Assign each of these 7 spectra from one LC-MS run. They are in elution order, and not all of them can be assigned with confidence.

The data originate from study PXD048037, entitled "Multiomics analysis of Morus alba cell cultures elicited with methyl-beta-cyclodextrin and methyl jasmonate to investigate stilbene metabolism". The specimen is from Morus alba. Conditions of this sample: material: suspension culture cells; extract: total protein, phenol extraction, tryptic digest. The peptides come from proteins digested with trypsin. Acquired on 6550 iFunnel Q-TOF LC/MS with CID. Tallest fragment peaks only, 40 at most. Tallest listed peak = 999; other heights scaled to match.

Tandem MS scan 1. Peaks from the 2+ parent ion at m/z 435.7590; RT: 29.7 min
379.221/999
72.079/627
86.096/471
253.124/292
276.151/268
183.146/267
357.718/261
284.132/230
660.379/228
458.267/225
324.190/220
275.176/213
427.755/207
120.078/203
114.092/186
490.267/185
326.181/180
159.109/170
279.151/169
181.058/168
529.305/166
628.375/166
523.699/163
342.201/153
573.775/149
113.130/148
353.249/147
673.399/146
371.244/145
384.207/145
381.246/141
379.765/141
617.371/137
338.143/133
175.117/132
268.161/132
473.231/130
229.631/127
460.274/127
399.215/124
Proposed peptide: LPGLGSK(carb)R
Probability correct: 0.85
Calculated mass: 869.5083 Da | Order not fixed by the main ion series: G5-K7
Assignments:
379.221/999 (y7++)
72.079/627 (?)
86.096/471 (imm(L/I))
253.124/292 (?)
276.151/268 (?)
183.146/267 (a2+)
357.718/261 (?)
284.132/230 (?)
660.379/228 (y6+)
458.267/225 (?)
324.190/220 (?)
275.176/213 (?)
427.755/207 (?)
120.078/203 (?)
114.092/186 (?)
490.267/185 (y4+)
326.181/180 (?)
159.109/170 (?)
279.151/169 (?)
181.058/168 (?)
529.305/166 (?)
628.375/166 (?)
523.699/163 (?)
342.201/153 (?)
573.775/149 (?)
113.130/148 (?)
353.249/147 (a4+)
673.399/146 (?)
371.244/145 (?)
384.207/145 (?)
381.246/141 (b4+)
379.765/141 (?)
617.371/137 (?)
338.143/133 (?)
175.117/132 (y1+)
268.161/132 (b3+)
473.231/130 (?)
229.631/127 (?)
460.274/127 (?)
399.215/124 (?)

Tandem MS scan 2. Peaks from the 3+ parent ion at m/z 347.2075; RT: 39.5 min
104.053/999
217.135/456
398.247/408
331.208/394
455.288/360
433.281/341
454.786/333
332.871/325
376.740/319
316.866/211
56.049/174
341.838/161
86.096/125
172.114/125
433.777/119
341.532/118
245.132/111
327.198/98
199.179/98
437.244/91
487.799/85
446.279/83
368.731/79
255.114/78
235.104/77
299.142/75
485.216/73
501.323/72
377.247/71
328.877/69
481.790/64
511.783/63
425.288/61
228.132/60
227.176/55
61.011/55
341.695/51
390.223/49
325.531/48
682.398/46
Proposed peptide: unidentified

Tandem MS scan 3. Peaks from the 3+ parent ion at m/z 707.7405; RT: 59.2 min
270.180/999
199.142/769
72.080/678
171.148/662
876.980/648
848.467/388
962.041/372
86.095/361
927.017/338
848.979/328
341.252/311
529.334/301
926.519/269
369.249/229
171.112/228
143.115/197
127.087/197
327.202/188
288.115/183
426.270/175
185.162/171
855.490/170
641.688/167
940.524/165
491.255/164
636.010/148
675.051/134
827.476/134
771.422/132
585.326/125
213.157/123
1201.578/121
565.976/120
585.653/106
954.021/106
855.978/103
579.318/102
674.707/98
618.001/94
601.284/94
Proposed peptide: VVAVGPGATDRDGK(carb)LIPATLK
Probability correct: 0.30
Assignments:
270.180/999 (b3+)
199.142/769 (b2+)
72.080/678 (imm(V))
171.148/662 (a2+)
876.980/648 (y17++)
848.467/388 (y16++)
962.041/372 (y19++)
86.095/361 (imm(L/I))
927.017/338 (y18++ isotope)
848.979/328 (?)
341.252/311 (a4+)
529.334/301 (y5+)
926.519/269 (y18++)
369.249/229 (b4+)
171.112/228 (internal VA)
143.115/197 (?)
127.087/197 (?)
327.202/188 (internal VAVG)
288.115/183 (?)
426.270/175 (b5+)
185.162/171 (?)
855.490/170 (?)
641.688/167 (y19+++)
940.524/165 (?)
491.255/164 (?)
636.010/148 (?)
675.051/134 (?)
827.476/134 (?)
771.422/132 (y14++)
585.326/125 (?)
213.157/123 (?)
1201.578/121 (?)
565.976/120 (?)
585.653/106 (?)
954.021/106 (?)
855.978/103 (?)
579.318/102 (?)
674.707/98 (?)
618.001/94 (?)
601.284/94 (?)

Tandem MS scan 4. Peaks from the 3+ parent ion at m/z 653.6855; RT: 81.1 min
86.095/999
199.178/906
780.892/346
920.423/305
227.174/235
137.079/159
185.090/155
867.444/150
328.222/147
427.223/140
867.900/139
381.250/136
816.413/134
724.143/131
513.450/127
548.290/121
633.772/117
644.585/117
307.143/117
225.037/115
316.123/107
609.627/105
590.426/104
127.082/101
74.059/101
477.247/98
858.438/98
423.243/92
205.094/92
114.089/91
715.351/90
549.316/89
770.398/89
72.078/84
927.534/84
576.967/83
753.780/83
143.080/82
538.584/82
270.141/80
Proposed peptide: LITAPSAK(carb)TLGEWAGLC(cam)K
Probability correct: 0.70
Assignments:
86.095/999 (imm(L/I))
199.178/906 (a2+)
780.892/346 (y14++)
920.423/305 (y8+)
227.174/235 (b2+)
137.079/159 (?)
185.090/155 (internal PS)
867.444/150 (?)
328.222/147 (b3+)
427.223/140 (?)
867.900/139 (?)
381.250/136 (b4-H2O+)
816.413/134 (y15++)
724.143/131 (?)
513.450/127 (?)
548.290/121 (y5+)
633.772/117 (?)
644.585/117 (?)
307.143/117 (y2+)
225.037/115 (?)
316.123/107 (?)
609.627/105 (?)
590.426/104 (?)
127.082/101 (?)
74.059/101 (y1++)
477.247/98 (y4+)
858.438/98 (?)
423.243/92 (?)
205.094/92 (?)
114.089/91 (?)
715.351/90 (?)
549.316/89 (?)
770.398/89 (b15++)
72.078/84 (?)
927.534/84 (?)
576.967/83 (?)
753.780/83 (?)
143.080/82 (?)
538.584/82 (?)
270.141/80 (internal TAP)

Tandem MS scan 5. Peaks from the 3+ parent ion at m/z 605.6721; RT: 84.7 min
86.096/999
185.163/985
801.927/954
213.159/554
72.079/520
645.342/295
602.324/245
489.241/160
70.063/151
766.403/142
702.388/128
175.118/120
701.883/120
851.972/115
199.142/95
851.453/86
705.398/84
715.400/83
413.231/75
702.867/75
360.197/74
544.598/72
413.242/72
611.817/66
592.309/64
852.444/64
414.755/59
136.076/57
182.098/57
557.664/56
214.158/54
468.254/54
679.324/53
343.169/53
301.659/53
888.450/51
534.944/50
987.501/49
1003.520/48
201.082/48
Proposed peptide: LVAELPEGGVLLLENAR with a sodium ion in place of a proton (+21.982 Da) (unlocalised)
Probability correct: 0.90
Assignments:
86.096/999 (imm(L/I))
185.163/985 (a2+)
801.927/954 (y15++)
213.159/554 (b2+)
72.079/520 (imm(V))
645.342/295 (y12++)
602.324/245 (y5+)
489.241/160 (y4+)
70.063/151 (imm(P))
766.403/142 (y14++)
702.388/128 (y13++ isotope)
175.118/120 (y1+)
701.883/120 (y13++)
851.972/115 (?)
199.142/95 (?)
851.453/86 (y16++)
705.398/84 (?)
715.400/83 (y6+)
413.231/75 (?)
702.867/75 (?)
360.197/74 (y3+)
544.598/72 (?)
413.242/72 (b4+)
611.817/66 (?)
592.309/64 (?)
852.444/64 (?)
414.755/59 (y7++)
136.076/57 (?)
182.098/57 (?)
557.664/56 (?)
214.158/54 (?)
468.254/54 (?)
679.324/53 (?)
343.169/53 (y3-NH3+)
301.659/53 (?)
888.450/51 (b9+)
534.944/50 (?)
987.501/49 (b10+)
1003.520/48 (?)
201.082/48 (?)

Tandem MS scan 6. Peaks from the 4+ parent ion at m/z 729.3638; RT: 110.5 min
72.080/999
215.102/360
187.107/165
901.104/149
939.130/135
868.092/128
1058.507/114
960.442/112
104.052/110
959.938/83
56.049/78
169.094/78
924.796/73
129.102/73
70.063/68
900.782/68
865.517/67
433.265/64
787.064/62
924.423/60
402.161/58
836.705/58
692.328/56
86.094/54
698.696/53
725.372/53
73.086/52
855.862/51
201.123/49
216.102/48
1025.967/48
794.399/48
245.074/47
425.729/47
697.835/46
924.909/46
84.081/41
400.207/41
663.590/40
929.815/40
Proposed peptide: VDVDELKPVAAEWEVEAMPTFLFLK + a calcium ion in place of two protons (+37.947 Da) (site open)
Probability correct: 0.40
Assignments:
72.080/999 (imm(V))
215.102/360 (b2+)
187.107/165 (a2+)
901.104/149 (?)
939.130/135 (y24+++)
868.092/128 (?)
1058.507/114 (y18++)
960.442/112 (y16++)
104.052/110 (imm(M))
959.938/83 (b17++)
56.049/78 (?)
169.094/78 (?)
924.796/73 (?)
129.102/73 (y1-H2O+)
70.063/68 (imm(P))
900.782/68 (y23+++)
865.517/67 (y7+)
433.265/64 (y7++)
787.064/62 (?)
924.423/60 (b16++)
402.161/58 (?)
836.705/58 (?)
692.328/56 (?)
86.094/54 (imm(L/I))
698.696/53 (?)
725.372/53 (?)
73.086/52 (?)
855.862/51 (?)
201.123/49 (?)
216.102/48 (?)
1025.967/48 (?)
794.399/48 (?)
245.074/47 (?)
425.729/47 (?)
697.835/46 (?)
924.909/46 (?)
84.081/41 (imm(K-NH3))
400.207/41 (b7++)
663.590/40 (?)
929.815/40 (?)

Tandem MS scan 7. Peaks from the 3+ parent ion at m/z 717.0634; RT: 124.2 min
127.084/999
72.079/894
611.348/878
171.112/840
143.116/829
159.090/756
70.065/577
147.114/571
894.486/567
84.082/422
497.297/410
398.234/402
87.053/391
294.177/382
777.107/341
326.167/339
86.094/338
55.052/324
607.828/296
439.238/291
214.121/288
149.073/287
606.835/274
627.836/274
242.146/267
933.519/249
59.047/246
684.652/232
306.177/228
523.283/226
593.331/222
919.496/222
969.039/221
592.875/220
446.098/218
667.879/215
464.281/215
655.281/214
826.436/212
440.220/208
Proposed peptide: VAAAALNPIDFK(fo)WM(ox)LGLFK
Probability correct: 0.25
Other contenders: VAAAALNP(ox)IDFK(fo)WMLGLFK, 0.05
Assignments for the leading candidate:
127.084/999 (?)
72.079/894 (imm(V))
611.348/878 (b7+)
171.112/840 (b2+)
143.116/829 (a2+)
159.090/756 (imm(W))
70.065/577 (imm(P))
147.114/571 (y1+)
894.486/567 (?)
84.082/422 (?)
497.297/410 (b6+)
398.234/402 (?)
87.053/391 (?)
294.177/382 (y2+)
777.107/341 (?)
326.167/339 (internal PID)
86.094/338 (imm(L/I))
55.052/324 (?)
607.828/296 (?)
439.238/291 (?)
214.121/288 (?)
149.073/287 (?)
606.835/274 (?)
627.836/274 (?)
242.146/267 (b3+)
933.519/249 (?)
59.047/246 (?)
684.652/232 (?)
306.177/228 (?)
523.283/226 (?)
593.331/222 (b7-H2O+)
919.496/222 (b10-NH3+)
969.039/221 (?)
592.875/220 (?)
446.098/218 (?)
667.879/215 (?)
464.281/215 (y4+)
655.281/214 (?)
826.436/212 (?)
440.220/208 (?)